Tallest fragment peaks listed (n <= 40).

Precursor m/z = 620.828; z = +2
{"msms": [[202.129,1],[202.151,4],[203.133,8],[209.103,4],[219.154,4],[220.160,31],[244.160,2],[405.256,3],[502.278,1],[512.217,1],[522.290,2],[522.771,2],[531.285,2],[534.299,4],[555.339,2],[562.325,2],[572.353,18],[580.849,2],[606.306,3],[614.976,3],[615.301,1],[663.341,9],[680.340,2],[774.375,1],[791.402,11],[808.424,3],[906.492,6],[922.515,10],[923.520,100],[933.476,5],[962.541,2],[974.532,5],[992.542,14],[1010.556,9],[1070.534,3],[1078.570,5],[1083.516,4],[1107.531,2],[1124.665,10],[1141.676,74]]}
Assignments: 220.16 -> y2-H3PO4, 405.26 -> b3, 534.30 -> b4, 663.34 -> b5, 774.38 -> b6-NH3, 791.40 -> b6, 906.49 -> b7-NH3, 923.52 -> b7, 992.54 -> b8-H3PO4
Top hit: R[Label:13C(6)]IEEEQK[Label:2H(4)]S[Phospho]K[Label:2H(4)] (confident, 99%)
PTMs: a heavy SILAC label on R1, a SILAC label on K7, phosphorylation on S8 and a SILAC label on K9; Calculated monoisotopic mass: 1239.6407 Da; Matched intensity: 48%; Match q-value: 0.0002; Protein: Tyrosine-protein phosphatase non-receptor type 11 (PTPN11, Q06124); Stretches of unproven order: R1-E3, S8-K9

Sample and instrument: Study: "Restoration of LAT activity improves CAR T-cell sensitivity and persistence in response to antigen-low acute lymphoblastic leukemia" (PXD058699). Source species: Homo sapiens. Protease for the digest: trypsin. Mass spectrometer used: Q Exactive HF-X. Fragments with a clear isotope pattern were recalculated as singly charged ions.